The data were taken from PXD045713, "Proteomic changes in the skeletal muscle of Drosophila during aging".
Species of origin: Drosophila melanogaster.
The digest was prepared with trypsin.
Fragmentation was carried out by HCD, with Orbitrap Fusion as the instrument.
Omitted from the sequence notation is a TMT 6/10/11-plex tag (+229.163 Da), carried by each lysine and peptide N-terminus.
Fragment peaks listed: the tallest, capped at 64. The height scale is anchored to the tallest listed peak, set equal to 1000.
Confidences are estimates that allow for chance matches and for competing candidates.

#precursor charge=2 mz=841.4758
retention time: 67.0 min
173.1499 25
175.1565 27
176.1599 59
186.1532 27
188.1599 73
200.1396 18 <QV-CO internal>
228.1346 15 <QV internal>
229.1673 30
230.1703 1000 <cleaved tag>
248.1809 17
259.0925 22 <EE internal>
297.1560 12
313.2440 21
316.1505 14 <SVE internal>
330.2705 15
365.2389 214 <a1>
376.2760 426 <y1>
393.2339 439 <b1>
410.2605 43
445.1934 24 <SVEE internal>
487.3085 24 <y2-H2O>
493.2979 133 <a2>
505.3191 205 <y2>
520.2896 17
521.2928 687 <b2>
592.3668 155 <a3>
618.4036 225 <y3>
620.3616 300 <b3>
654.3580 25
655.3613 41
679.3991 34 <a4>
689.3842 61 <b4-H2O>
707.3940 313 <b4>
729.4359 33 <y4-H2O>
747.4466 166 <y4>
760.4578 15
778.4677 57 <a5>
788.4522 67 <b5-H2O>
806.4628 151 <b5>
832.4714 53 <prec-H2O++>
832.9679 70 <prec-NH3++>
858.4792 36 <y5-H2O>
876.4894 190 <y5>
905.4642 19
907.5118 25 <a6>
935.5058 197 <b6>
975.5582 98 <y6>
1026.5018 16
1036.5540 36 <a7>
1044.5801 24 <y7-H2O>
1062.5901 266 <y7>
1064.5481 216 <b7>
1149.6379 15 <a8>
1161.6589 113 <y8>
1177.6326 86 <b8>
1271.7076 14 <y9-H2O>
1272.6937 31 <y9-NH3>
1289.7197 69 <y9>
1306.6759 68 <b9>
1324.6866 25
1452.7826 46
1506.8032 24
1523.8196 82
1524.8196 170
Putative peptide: YQVSVEELEK (almost certain, 99%)
Error: +1.8 ppm
Matched intensity: 89%
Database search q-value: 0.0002
Species: Drosophila melanogaster
Order not shown by the fragments: none